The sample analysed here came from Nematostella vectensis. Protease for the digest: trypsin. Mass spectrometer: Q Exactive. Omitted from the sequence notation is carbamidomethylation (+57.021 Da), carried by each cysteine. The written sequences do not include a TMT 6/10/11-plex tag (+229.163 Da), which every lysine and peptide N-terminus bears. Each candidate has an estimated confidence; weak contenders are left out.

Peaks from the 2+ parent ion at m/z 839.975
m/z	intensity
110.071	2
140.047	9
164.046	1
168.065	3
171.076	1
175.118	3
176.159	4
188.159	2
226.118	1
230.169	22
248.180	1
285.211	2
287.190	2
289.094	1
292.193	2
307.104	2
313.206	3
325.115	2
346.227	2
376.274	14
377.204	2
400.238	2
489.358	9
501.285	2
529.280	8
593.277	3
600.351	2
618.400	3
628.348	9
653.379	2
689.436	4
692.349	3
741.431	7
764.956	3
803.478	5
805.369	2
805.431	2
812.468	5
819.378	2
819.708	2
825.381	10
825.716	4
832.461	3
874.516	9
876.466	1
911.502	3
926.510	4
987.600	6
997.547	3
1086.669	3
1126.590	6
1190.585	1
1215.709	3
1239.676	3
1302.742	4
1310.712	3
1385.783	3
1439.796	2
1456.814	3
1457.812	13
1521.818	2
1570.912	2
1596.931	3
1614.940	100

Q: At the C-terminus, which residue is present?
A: K, that is, lysine.

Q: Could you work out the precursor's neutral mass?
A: 1677.935 Da = 2 × (m/z − 1.00728).

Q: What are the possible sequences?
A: M(+15.99)SEVIANAEIK
Confidence in the match: high

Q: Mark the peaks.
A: 230.169 (whole tag) | 376.274 (y1+) | 377.204 (b1+) | 400.238 (b2-CH4SO+) | 489.358 (y2+) | 529.280 (b3-CH4SO+) | 593.277 (b3+) | 618.400 (y3+) | 628.348 (b4-CH4SO+) | 689.436 (y4+) | 692.349 (b4+) | 741.431 (b5-CH4SO+) | 803.478 (y5+) | 805.431 (b5+) | 812.468 (b6-CH4SO+) | 874.516 (y6+) | 876.466 (b6+) | 926.510 (b7-CH4SO+) | 987.600 (y7+) | 997.547 (b8-CH4SO+) | 1086.669 (y8+) | 1126.590 (b9-CH4SO+) | 1190.585 (b9+) | 1215.709 (y9+) | 1239.676 (b10-CH4SO+) | 1302.742 (y10+)

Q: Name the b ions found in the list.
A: b1, b3, b4, b5, b6 and b9.